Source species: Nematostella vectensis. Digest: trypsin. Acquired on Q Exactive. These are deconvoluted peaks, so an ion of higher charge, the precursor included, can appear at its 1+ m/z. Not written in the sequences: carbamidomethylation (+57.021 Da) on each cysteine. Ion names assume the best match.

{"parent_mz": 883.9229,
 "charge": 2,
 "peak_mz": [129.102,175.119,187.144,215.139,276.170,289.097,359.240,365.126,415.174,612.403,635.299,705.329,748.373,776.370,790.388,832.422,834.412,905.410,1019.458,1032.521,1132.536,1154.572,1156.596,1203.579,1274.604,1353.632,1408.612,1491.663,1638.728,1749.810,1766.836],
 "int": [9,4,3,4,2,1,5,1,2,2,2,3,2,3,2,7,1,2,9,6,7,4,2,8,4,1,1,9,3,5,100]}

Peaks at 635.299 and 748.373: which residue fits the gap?
The two peaks differ by 113.074; this matches leucine or isoleucine (L/I), residue mass 113.084.

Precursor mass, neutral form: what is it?
Applying (m/z − 1.00728) × 2 yields 1765.831 Da.

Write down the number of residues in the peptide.
The peptide is 16 residues long.

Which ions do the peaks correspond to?
y1 175.119, b2 276.170, internal-GCA 289.097, y3 359.240, internal-FGC 365.126, b6 635.299, y6 705.329, b7 748.373, y7 776.370, y8 905.410, y9 1019.458, y10 1132.536, y11 1203.579, y12 1274.604, b13 1408.612, y14 1491.663, y15 1638.728, parent 1766.836

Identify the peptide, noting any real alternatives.
KFGCAAINEAACDLAR
Match confidence: near certain

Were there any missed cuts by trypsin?
missed=1; after K1.

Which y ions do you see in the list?
y1, y3, y6, y7, y8, y9, y10, y11, y12, y14 and y15.

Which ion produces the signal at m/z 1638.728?
The peak at m/z 1638.728 comes from y15, that is, the last 15 residues (FGCAAINEAACDLAR), charge 1+.